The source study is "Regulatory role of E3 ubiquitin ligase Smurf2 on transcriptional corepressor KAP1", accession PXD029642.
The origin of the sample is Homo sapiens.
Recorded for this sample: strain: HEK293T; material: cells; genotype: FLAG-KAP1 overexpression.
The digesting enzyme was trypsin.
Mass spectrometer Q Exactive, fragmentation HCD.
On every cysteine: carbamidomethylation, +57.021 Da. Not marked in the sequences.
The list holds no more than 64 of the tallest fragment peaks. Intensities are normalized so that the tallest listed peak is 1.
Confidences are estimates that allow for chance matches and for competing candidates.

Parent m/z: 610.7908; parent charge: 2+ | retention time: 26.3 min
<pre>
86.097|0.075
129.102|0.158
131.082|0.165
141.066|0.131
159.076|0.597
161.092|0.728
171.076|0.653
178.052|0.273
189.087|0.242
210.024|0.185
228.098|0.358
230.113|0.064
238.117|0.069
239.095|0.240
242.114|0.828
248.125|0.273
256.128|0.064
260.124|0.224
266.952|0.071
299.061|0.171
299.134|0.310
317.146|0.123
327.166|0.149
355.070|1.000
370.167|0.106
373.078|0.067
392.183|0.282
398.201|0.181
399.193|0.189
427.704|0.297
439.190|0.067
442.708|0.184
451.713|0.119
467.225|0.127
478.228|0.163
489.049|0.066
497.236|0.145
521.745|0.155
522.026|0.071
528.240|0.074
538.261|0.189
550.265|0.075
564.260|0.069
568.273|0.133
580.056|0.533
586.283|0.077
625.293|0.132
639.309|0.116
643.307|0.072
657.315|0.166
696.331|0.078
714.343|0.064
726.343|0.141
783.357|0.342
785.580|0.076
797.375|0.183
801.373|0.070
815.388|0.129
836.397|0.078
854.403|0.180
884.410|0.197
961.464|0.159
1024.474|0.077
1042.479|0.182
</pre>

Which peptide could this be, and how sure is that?
STAPSAAASASASAA
Conf.: 99%
Not ruled out: none

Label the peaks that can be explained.
y2 161.092, y3 248.125, y7 564.260, y12 961.464, b2 189.087, b3 260.124, b7 586.283, b8 657.315, b10 815.388, y3-H2O 230.113, b2-H2O 171.076, b3-H2O 242.114, b6-H2O 497.236, b7-H2O 568.273, b8-H2O 639.309, b9-H2O 726.343, b10-H2O 797.375, b11-H2O 884.410, b13-H2O 1042.479, internal-APS-H2O 238.117, internal-APS 256.128, internal-ASAS 317.146, internal-APSA 327.166, internal-PSAAA 398.201